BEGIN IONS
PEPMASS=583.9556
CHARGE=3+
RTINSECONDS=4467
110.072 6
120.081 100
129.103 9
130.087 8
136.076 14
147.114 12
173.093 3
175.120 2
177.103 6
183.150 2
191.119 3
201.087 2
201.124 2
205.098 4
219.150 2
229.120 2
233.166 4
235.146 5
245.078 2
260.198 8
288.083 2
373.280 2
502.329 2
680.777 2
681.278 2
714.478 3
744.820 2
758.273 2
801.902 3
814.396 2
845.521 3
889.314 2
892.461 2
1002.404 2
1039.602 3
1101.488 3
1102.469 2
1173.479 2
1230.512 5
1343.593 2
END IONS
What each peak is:
y1	147.114
y2	260.198
y3	373.280
y4	502.329
y6	714.478
y7	845.521
y9	1039.602
y14(2+)	801.902
b2	205.098
y1-H2O	129.103
y1-NH3	130.087
a2	177.103
int. VE-CO	201.124
int. VE	229.120
int. DE	245.078
int. GDD	288.083
H immonium	110.072
F immonium	120.081
Matches: {"FGDDEFGHMLVEILK": "almost certain"}
Modifications: none; Chemical formula: C80H120N18O24S; Monoisotopic mass: 1748.8444 Da; Share of listed intensity explained: 73%; Bond coverage: 9 of 14; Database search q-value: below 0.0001; Observed mass: 1748.845 Da; Order not shown by the fragments: D3-F6, G7-H8, L10-V11

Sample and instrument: Proteolytic enzyme: trypsin. Fragmentation | HCD.